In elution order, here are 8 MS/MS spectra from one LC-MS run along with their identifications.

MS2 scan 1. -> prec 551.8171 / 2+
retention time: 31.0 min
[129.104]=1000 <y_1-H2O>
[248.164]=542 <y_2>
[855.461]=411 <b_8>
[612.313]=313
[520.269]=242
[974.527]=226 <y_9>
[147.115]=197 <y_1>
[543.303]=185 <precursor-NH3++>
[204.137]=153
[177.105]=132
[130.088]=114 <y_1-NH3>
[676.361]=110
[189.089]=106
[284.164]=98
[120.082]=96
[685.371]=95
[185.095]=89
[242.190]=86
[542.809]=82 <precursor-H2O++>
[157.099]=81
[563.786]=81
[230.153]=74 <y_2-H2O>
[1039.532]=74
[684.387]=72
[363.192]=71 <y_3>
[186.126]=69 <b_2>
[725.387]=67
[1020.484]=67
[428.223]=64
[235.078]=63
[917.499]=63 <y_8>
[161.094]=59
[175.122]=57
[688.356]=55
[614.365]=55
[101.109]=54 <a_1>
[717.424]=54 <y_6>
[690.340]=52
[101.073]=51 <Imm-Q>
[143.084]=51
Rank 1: KGAELQIDTK (99%)
Chemical formula: C47H83N13O17; Share of listed intensity explained: 57%; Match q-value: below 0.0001; From protein: Ribosome maturation factor RimM (rimM, A0A9Q3T068)

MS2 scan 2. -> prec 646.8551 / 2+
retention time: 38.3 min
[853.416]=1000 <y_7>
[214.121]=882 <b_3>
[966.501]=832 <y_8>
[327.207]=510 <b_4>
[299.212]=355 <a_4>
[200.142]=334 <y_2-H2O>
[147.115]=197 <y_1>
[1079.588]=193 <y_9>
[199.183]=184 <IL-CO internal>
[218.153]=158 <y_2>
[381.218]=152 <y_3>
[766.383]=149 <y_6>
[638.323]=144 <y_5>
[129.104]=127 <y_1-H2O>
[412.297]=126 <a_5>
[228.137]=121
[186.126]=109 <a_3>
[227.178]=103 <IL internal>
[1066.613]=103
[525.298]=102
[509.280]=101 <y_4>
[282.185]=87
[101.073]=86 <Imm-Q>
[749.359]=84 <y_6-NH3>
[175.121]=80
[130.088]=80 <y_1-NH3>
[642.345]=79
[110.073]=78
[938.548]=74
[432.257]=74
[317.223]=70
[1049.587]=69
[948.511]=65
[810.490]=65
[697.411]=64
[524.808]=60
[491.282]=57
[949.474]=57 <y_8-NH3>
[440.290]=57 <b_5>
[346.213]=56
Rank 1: GGVILSQEQYAK (99%)
Chemical formula: C57H93N15O19; Share of listed intensity explained: 82%; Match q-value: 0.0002
Probably co-isolated: NIQQLTHIAQK, 2+, precursor 647.38. Ions: b_2 228.137, y_3 346.213, y_6 697.411, y_7 810.490, y_8 938.548, y_9 1066.613

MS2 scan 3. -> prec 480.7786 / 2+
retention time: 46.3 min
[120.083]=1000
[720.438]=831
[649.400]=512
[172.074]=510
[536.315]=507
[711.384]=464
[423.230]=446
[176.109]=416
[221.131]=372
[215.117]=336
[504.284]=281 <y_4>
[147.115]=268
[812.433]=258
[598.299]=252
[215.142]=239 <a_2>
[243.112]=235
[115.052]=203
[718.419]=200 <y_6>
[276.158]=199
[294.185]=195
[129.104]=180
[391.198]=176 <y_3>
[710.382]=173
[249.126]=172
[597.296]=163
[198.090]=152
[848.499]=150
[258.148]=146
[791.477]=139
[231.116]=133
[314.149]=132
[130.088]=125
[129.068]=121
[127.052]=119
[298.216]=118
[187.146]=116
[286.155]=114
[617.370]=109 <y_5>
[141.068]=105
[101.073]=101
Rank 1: ELTLLTDR (90%)
Chemical formula: C41H73N11O15; Share of listed intensity explained: 10%; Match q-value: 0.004

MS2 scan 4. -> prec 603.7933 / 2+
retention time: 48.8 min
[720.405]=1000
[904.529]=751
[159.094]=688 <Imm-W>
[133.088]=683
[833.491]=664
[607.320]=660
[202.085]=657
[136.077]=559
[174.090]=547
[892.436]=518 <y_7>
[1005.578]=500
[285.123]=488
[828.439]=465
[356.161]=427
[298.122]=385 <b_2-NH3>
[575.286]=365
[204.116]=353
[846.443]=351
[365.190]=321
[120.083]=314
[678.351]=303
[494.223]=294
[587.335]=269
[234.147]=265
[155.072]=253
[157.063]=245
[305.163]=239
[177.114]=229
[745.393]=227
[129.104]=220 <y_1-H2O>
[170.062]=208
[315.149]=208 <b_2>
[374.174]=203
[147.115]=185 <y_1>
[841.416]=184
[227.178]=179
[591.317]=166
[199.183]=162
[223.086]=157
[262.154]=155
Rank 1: WQPIDWSM[+15.9949]K (90%)
Chemical formula: C56H79N13O15S; Share of listed intensity explained: 15%; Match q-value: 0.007

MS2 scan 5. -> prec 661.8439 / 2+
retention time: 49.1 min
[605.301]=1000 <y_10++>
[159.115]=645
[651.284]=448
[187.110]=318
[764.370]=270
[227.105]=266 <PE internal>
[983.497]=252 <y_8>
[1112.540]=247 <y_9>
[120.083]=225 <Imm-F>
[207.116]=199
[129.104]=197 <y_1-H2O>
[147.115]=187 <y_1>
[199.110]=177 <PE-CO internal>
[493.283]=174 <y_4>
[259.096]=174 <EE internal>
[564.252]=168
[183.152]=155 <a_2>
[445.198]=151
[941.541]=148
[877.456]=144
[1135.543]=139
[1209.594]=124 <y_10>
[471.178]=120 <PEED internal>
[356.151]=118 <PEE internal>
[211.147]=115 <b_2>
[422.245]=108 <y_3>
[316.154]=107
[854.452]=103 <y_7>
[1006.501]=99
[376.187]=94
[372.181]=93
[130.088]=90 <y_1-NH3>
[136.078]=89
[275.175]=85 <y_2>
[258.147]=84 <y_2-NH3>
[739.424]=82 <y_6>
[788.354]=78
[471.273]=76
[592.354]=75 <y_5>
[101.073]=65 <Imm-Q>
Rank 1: IPEEDFVAFQK (99%)
Chemical formula: C62H91N13O19; Share of listed intensity explained: 56%; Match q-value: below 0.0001
Probably co-isolated: SVEELISGMNDK, 2+, precursor 661.33. Ions: b_2 187.110, b_3 316.154, y_3 376.187, b_4 445.198, y_5 564.252, y_6 651.284, y_7 764.370, y_8 877.456, y_9 1006.501, y_10 1135.543

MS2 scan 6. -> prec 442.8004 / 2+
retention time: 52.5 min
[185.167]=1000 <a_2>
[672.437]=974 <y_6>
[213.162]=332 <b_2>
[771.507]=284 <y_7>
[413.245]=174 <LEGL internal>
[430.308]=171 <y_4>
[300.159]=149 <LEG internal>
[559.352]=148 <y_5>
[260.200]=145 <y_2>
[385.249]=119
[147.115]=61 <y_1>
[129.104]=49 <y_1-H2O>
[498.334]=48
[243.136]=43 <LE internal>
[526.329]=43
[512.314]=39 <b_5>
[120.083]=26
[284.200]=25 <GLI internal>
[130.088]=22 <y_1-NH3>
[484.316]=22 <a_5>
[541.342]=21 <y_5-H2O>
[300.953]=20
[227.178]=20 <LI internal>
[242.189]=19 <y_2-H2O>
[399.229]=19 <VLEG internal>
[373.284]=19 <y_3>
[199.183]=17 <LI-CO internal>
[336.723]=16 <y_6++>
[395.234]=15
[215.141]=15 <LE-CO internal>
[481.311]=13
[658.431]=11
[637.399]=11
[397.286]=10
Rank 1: IVLEGLIK (99%)
Chemical formula: C42H77N9O11; Share of listed intensity explained: 92%; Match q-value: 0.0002

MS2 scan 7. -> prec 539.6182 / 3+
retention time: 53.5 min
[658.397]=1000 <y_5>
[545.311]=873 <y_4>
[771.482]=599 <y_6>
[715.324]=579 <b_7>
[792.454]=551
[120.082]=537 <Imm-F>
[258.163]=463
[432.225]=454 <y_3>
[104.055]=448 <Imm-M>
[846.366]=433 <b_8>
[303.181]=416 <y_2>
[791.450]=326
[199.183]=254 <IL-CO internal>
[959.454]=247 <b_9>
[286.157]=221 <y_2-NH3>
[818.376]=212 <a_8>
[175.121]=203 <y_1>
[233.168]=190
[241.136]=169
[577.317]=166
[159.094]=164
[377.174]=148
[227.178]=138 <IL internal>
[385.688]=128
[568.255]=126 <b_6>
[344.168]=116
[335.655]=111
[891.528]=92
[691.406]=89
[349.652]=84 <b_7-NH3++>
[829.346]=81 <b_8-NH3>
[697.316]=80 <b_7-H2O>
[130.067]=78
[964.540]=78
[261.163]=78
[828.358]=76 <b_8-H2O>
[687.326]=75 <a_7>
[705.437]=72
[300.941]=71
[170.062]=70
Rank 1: GTHGTNFMILLEQR (99%)
Chemical formula: C70H113N21O21S; Share of listed intensity explained: 69%; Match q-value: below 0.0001; From protein: Small ribosomal subunit protein uS4 (rpsD, A0AB35G0T1)

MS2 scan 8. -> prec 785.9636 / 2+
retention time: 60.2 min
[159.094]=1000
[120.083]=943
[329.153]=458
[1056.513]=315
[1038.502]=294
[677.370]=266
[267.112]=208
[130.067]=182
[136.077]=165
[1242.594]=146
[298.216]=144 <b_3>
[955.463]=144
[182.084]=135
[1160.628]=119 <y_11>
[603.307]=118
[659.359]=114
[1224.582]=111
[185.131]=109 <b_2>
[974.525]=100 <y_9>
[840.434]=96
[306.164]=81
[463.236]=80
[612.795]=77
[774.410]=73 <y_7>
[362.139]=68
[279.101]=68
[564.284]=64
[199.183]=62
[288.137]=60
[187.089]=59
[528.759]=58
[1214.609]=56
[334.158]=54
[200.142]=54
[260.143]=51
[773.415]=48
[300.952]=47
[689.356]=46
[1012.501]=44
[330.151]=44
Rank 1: IALISVTVADLDNVK (90%)
Chemical formula: C70H123N17O23; Share of listed intensity explained: 9%; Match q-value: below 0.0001; From protein: Phosphopantetheine adenylyltransferase (coaD, A0A9Q3XTX6)
Probably co-isolated: HEPVTIYDTWFY, 2+, precursor 785.87. Ions: y_1 182.084, b_2 267.112, y_2 329.153, b_4 463.236, b_5 564.284, b_6 677.370, b_7 840.434, b_8 955.463, b_9 1056.513, b_10 1242.594

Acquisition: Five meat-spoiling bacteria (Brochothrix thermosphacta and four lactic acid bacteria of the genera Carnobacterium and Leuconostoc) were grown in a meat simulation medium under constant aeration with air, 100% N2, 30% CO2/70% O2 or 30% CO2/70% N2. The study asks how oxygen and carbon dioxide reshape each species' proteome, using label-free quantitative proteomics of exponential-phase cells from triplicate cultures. Recorded for this sample: material: bacterial cells; medium: meat simulation medium; time: exponential growth phase. The protease used was trypsin. Recorded with HCD fragmentation (instrument: Q Exactive HF-X).